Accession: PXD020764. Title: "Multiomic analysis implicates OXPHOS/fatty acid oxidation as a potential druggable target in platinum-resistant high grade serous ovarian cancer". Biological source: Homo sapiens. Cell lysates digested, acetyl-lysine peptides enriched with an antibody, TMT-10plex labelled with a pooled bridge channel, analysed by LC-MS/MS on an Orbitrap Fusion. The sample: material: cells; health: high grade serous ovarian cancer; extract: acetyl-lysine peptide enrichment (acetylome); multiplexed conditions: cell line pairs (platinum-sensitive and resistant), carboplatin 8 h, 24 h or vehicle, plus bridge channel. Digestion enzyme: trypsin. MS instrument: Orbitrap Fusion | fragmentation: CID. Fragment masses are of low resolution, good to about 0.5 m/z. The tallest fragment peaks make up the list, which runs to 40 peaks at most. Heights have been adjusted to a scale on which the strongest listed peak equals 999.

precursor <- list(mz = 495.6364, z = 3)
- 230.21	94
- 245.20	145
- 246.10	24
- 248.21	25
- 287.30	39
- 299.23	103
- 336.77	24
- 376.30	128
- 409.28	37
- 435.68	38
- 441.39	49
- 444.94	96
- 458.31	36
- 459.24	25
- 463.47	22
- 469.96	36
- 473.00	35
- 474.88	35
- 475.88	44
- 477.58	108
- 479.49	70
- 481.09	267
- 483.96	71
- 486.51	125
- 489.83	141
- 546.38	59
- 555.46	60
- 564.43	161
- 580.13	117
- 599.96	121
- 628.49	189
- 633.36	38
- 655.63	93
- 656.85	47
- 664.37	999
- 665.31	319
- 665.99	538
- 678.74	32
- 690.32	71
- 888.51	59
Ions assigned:
b1+: 287.30
b4++: 299.23
y1+: 376.30
b3+: 441.39
y6++: 444.94
precursor-H2O+++: 489.83
y2+: 546.38
b9++: 555.46
y9++: 599.96
y3+: 633.36
y4+: 690.32
y6+: 888.51
Match: (tmt)-GPGRPTGSK(ac)K(tmt), 99%
Mods: a TMT 6/10/11-plex tag on the N-terminus, acetylation on K9 and a TMT 6/10/11-plex tag on K10 | Chemical formula: C59[13C]8H115N17[15N]2O18 | Calculated mass: 1483.8877 Da | Bond coverage: 7 of 9 | Source protein: High mobility group protein B2 (HMGB2, P26583) | Species: Homo sapiens | Observed mass: 1483.887 Da | Residues whose order the peaks leave open: P2-G3, P5-T6